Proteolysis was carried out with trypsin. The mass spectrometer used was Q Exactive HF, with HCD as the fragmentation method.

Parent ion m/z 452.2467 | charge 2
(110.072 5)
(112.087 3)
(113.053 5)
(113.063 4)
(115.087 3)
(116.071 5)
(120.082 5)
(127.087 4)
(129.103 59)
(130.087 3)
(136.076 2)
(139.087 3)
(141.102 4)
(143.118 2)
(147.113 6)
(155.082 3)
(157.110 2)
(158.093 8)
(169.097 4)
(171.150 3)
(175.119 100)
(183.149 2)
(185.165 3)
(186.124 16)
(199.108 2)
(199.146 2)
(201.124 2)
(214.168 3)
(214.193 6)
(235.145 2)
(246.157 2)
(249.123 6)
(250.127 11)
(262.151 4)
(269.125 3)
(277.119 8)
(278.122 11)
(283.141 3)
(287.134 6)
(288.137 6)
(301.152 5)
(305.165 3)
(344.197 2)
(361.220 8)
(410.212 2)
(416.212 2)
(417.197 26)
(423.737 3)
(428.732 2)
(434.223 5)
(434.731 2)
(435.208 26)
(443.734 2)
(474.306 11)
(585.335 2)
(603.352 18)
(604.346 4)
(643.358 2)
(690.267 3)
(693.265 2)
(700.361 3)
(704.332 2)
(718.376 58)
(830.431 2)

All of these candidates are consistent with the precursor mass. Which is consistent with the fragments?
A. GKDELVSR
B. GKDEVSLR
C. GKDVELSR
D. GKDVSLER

A
The b and y ion matches total 9 for A, 7 for B, 7 for C and 6 for D.

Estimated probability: 0.99
Ion assignments:
175.119,y1
718.376,y6
603.352,y5
186.124,b2
474.306,y4
158.093,y1-NH3
361.220,y3
301.152,b3
169.097,b2-NH3
262.151,y2
112.087,immonium R-NH3
283.141,b3-H2O
700.361,y6-H2O
423.737,y7²⁺
585.335,y5-H2O
344.197,y3-NH3
443.734,parent-NH3²⁺
157.110,y1-H2O